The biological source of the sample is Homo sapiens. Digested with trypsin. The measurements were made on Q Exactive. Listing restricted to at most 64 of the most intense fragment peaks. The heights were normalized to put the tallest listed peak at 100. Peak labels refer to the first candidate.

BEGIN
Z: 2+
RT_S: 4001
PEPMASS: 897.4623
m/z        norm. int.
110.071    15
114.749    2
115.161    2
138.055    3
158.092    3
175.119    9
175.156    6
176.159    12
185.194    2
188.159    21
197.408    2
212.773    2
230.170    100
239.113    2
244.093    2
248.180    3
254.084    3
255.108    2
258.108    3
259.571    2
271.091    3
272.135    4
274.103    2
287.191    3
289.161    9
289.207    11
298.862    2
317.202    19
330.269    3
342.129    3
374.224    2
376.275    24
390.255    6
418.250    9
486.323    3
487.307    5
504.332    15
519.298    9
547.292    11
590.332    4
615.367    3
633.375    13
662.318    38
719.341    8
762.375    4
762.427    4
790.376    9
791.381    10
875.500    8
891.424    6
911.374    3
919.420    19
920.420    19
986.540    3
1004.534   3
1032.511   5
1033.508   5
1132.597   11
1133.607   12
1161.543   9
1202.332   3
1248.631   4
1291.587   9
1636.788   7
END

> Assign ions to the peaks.
230.170: whole tag, 244.093: internal DGA, 258.108: internal EQ, 289.207: a1, 317.202: b1, 376.275: y1, 390.255: a2, 418.250: b2, 486.323: y2-H2O, 487.307: y2-NH3, 504.332: y2, 519.298: a3, 547.292: b3, 615.367: y3-H2O, 633.375: y3, 662.318: b4, 719.341: b5, 790.376: b6, 875.500: y5, 891.424: a7, 919.420: b7, 920.420: b7 iso1, 986.540: y6-H2O, 1004.534: y6, 1032.511: b8, 1033.508: b8 iso1, 1132.597: y8, 1133.607: y8 iso1, 1161.543: b9

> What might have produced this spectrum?
1. (tmt)-STEDGAELEEQK(tmt), near certain, 99%

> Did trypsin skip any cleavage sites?
No site was missed.